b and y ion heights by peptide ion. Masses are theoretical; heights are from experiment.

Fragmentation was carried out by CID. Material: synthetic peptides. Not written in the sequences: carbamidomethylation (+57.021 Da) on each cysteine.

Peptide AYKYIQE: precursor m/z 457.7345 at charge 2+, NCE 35
    [680.361,100.00] y5
    [767.409,74.02] b6
    [639.350,43.99] b5
    [235.108,34.01] b2
    [148.060,24.00] y1
    [384.208,24.00] b6²⁺
    [276.119,21.00] y2
    [552.266,18.99] y4
    [363.203,8.00] b3
    [422.216,6.00] y6²⁺
    [389.203,4.00] y3
    [526.266,4.00] b4
    [843.425,4.00] y6

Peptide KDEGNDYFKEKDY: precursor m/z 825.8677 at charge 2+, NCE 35
    [735.331,100.00] b12²⁺
    [677.817,73.73] b11²⁺
    [992.472,68.75] y7
    [659.263,62.50] b6
    [761.820,48.75] y12²⁺
    [1097.490,42.50] b9
    [969.395,32.50] b8
    [1226.532,32.50] b10
    [682.341,30.00] y5
    [704.307,21.25] y11²⁺
    [1407.606,21.25] y11
    [425.203,18.75] y3
    [613.770,18.75] b10²⁺
    [373.172,16.25] b3
    [1278.564,15.00] y10
    [554.246,13.75] y4
    [1522.633,12.50] y12
    [639.786,7.50] y10²⁺
    [1107.499,6.25] y8
    [244.129,5.00] b2
    [544.236,3.75] b5
    [549.249,2.50] b9²⁺
    [829.409,2.50] y6
    [1354.627,2.50] b11
    [297.108,1.25] y2
    [411.667,1.25] b7²⁺
    [430.193,1.25] b4
    [1221.542,1.25] y9

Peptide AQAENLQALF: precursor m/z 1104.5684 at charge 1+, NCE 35
    [939.489,100.00] b9
    [826.405,31.91] b8
    [905.473,22.34] y8
    [627.310,19.15] b6
    [755.368,13.83] b7
    [705.393,4.25] y6
    [478.266,3.19] y4
    [834.436,3.19] y7
    [514.226,2.13] b5
    [591.350,2.13] y5
    [400.183,1.06] b4

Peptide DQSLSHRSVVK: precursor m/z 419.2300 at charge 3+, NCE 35
    [506.799,100.00] y9²⁺
    [463.283,11.00] y8²⁺
    [244.093,9.00] b2
    [555.289,9.00] b10²⁺
    [406.741,5.00] y7²⁺
    [363.224,1.00] y6²⁺
    [505.754,1.00] b9²⁺